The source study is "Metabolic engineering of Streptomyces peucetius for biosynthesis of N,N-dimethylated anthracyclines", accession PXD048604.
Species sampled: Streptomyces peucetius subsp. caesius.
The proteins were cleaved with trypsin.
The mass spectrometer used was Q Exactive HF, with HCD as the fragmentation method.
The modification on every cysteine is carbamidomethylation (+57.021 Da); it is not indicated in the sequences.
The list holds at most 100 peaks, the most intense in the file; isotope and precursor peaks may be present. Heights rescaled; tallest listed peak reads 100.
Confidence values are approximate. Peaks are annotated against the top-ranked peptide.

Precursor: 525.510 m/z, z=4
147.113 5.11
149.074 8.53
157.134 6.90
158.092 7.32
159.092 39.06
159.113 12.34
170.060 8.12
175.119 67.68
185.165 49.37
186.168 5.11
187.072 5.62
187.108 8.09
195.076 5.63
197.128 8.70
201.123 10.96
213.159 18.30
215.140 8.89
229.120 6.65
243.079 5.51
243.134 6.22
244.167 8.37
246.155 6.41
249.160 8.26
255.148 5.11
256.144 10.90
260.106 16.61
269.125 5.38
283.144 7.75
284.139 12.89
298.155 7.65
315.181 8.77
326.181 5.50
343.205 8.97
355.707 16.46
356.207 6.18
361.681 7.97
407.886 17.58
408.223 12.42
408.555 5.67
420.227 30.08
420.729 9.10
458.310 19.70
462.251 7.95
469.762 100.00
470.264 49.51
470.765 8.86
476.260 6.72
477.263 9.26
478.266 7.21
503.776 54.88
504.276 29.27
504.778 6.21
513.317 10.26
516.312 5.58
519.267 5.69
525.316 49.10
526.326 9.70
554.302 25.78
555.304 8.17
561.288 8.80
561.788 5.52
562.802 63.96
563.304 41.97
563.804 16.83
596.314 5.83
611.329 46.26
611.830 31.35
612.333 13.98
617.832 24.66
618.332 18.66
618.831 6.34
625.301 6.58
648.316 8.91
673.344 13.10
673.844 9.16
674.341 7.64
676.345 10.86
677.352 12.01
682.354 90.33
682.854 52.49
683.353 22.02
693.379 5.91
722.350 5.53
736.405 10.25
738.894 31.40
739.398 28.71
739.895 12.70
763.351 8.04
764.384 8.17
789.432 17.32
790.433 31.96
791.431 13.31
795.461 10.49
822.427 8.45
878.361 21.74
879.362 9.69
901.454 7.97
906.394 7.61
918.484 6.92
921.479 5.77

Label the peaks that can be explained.
175.119 is y1 +R, 246.155 is y2 +A, 343.205 is y3 +P, 554.302 is y5 +PN, 355.707 is y6++ +R, 420.227 is y7++ +E, 469.762 is y8++ +V, 562.802 is y9++ +W, 611.329 is y10++ +P, 407.886 is y10+++, 315.181 is b2 +KW, 158.092 is b2++, 462.251 is b3 +F, 519.267 is b4 +G, 648.316 is b5 +E, 763.351 is b6 +D, 878.361 is b7 +D, 326.181 is y3-NH3, 693.379 is y6-NH3, 822.427 is y7-NH3, 921.479 is y8-NH3, 298.155 is b2-NH3, 187.072 is internal GE, 201.123 is internal VE-CO, 229.120 is internal VE, 256.144 is internal PW-CO, 284.139 is internal PW, 159.092 is W immonium, 356.207 is y6++ isotope, 408.223 is y10+++ isotope, 408.555 is y10+++ 2nd isotope, 420.729 is y7++ isotope, 470.264 is y8++ isotope, 470.765 is y8++ 2nd isotope, 555.304 is y5 isotope, 563.304 is y9++ isotope, 563.804 is y9++ 2nd isotope, 611.830 is y10++ isotope, 612.333 is y10++ 2nd isotope, 879.362 is b7 isotope

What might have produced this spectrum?
KWFGEDDPWVERPNPAR (secure)

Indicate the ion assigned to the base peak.
You are looking at y8++ at m/z 469.762, which corresponds to the last 8 residues (VERPNPAR), charge 2+.